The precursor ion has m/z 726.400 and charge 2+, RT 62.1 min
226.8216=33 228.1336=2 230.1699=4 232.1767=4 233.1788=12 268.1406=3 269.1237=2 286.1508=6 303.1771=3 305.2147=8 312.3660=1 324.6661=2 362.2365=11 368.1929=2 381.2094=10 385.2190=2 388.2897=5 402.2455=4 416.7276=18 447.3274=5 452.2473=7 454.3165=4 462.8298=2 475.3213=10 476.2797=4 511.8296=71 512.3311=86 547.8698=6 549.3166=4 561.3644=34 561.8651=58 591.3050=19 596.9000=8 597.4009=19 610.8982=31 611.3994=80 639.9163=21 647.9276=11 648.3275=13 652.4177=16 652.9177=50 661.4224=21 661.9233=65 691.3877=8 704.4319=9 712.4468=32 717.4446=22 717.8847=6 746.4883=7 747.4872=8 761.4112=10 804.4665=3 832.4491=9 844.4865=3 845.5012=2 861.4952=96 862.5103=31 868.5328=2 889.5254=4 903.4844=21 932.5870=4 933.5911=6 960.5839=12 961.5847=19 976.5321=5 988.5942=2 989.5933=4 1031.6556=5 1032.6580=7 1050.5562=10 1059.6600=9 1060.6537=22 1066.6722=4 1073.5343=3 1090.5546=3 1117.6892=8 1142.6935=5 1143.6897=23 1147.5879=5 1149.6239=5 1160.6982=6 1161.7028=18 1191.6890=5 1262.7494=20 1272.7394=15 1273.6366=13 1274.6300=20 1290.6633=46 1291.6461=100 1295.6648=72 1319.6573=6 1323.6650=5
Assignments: y2 +QR 303.18; y3 +V 402.25; y4 +F 549.32; y6 +AA 691.39; y7 +I 804.47; y8 +G 861.50; y9 +D 976.53; y10 +N 1090.55; b1 +[TMTpro]-G 362.24; b2 +N 476.28; b3 +D 591.31; b4 +G 648.33; b5 +I 761.41; b6 +A 832.45; b7 +A 903.48; b8 +F 1050.56; b9 +V 1149.62; y2-NH3 286.15; y3-NH3 385.22; y10-NH3 1073.53; prec-NH3++ 717.88; intact tag 305.21
Peptide call: [TMTpro]-GNDGIAAFVQR
Reliability: secure
Competing matches: none in contention
Chemical formula: C57[13C]7H103N17[15N]2O19
Explained intensity: 16%
Bond coverage: 9 of 10
Measured neutral mass: 1450.785 Da

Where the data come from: The peptides come from proteins digested with trypsin. Note that the instrument was Orbitrap Fusion Lumos.